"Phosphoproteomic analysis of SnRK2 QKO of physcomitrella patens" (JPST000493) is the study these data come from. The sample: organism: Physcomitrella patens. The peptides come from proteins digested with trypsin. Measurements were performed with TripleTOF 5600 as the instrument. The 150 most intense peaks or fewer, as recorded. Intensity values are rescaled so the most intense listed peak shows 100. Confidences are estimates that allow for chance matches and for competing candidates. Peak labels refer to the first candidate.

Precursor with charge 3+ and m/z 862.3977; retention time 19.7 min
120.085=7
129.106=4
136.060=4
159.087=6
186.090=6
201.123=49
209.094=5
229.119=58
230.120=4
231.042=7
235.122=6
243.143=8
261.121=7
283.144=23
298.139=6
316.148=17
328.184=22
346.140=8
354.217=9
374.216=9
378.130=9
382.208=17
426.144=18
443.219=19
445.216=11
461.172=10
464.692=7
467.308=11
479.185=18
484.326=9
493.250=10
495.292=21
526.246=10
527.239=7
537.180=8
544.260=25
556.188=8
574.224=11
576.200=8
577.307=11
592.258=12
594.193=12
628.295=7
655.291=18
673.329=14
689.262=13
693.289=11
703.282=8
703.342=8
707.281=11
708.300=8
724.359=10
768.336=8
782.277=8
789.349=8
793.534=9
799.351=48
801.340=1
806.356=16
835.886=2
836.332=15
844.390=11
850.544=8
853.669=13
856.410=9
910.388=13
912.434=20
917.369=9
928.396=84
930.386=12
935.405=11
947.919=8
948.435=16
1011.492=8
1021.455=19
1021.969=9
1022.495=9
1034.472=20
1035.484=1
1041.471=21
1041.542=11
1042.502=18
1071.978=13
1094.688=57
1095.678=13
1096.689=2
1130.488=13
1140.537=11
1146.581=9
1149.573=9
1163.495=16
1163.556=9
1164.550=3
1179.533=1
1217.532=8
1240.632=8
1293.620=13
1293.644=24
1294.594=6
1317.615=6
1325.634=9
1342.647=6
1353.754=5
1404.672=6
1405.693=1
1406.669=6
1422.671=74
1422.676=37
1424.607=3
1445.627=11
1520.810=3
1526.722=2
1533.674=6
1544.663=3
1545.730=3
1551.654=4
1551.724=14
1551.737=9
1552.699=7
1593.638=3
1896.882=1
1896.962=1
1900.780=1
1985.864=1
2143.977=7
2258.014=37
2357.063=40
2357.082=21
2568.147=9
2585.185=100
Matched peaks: a2 at 201.123 | b2 at 229.119 | b2 isotope at 230.120 | int(VDT-H2O) at 298.139 | int(VDT) at 316.148 | b3 at 328.184 | int(FDD) at 378.130 | int(PGQV) at 382.208 | b4 at 443.219 | y5++ at 464.692 | int(PGQVL) at 495.292 | b5-H2O at 526.246 | y2-H2O at 537.180 | b5 at 544.260 | b6-H2O at 673.329 | b7 at 806.356 | precursor-H2O+++ at 856.410 | y5 at 928.396 | y14++ at 947.919 | y15++ at 1021.455 | b9 at 1034.472 | b9 isotope at 1035.484 | y6 at 1041.471 | y16++ at 1071.978 | y7 at 1140.537 | b10 at 1163.495 | y9 at 1325.634 | y10 at 1422.676 | b13 at 1445.627 | b14-H2O at 1526.722 | y11-H2O at 1533.674 | y11 at 1551.724 | y17 at 2258.014 | y18 at 2357.063 | precursor at 2585.185
Match: DIVDTFDDIEPGQVLPYLC[Glutathione]K
Chance of being right: 90%
Modifications: glutathionylation on C19 | Formula: C113H173N25O40S2 | Calculated mass: 2584.1713 Da | Matched intensity: 44% | Bonds covered: 12 of 19 | Measured neutral mass: 2584.171 Da